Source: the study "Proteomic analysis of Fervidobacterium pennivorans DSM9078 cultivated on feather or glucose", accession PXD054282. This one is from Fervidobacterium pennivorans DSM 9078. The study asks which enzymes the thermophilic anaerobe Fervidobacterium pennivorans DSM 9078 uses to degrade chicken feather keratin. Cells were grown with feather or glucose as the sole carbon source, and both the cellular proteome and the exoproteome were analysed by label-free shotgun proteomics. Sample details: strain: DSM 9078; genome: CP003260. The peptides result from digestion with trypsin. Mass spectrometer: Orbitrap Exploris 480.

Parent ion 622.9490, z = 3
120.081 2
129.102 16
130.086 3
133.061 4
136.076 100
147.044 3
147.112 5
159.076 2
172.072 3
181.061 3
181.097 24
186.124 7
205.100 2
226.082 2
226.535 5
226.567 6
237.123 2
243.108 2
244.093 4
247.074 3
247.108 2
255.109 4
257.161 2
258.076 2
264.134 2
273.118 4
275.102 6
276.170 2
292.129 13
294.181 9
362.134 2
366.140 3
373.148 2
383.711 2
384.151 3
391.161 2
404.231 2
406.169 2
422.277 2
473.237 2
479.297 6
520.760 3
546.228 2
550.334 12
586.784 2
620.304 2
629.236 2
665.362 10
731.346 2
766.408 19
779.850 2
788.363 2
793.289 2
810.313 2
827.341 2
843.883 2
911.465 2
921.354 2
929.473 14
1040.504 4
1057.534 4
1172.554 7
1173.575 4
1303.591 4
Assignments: immonium F at 120.081; y1-H2O at 129.102; y1-NH3 at 130.086; immonium Y at 136.076; y1 at 147.112; int GT at 159.076; int NG at 172.072; int GK at 186.124; int QN at 243.108; int DQ at 244.093; int MD at 247.074; int NGT-H2O at 255.109; int AGK at 257.161; a2 at 264.134; int NGT at 273.118; b2-NH3 at 275.102; y2-H2O at 276.170; b2 at 292.129; y2 at 294.181; y7²⁺ at 383.711; int AGKF at 404.231; b3 at 406.169; y3 at 422.277; y4 at 479.297; y9-NH3²⁺ at 520.760; b5-H2O at 546.228; y5 at 550.334; y10²⁺ at 586.784; y6 at 665.362; y13²⁺ at 731.346; y7 at 766.408; y14-NH3²⁺ at 779.850; y14²⁺ at 788.363; b7-NH3 at 793.289; b7 at 810.313; y15-NH3²⁺ at 843.883; y8-H2O at 911.465; b8-NH3 at 921.354; y8 at 929.473; y9-NH3 at 1040.504; y9 at 1057.534; y10 at 1172.554; y11 at 1303.591
Match: YQNGTMDQYTDAGKFK
Confidence: 0.99
Modified residues: none | Elemental formula: C81H119N21O28S | Theoretical neutral mass: 1865.8254 Da | Bond coverage: 13 of 15 | Protein: Zn-dependent protease-like protein (Ferpe_1908, H9UEL4) | Residues: 35-50 | Species: Fervidobacterium pennivorans | Measured neutral mass: 1865.825 Da